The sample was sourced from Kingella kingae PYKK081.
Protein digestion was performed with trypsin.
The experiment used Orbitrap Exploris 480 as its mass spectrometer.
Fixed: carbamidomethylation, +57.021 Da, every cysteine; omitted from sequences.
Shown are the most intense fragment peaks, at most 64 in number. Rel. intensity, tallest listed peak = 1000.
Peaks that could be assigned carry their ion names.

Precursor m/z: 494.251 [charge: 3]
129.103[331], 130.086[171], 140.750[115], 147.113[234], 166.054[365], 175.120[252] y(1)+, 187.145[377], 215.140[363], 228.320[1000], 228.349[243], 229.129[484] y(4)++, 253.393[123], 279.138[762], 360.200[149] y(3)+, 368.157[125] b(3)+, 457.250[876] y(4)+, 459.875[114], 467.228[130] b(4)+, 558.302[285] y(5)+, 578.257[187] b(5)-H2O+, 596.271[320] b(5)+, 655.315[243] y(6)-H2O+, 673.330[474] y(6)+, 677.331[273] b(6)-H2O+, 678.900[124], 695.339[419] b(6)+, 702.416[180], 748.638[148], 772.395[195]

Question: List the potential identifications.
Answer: EHTVEVLDTPANR (prob. 99%)

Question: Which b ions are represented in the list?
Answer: b3, b4, b5 and b6.

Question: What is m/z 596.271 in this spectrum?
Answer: m/z 596.271 is due to b(5)+, that is, the first 5 residues (EHTVE), charge 1+.

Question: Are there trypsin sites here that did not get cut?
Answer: No site was missed.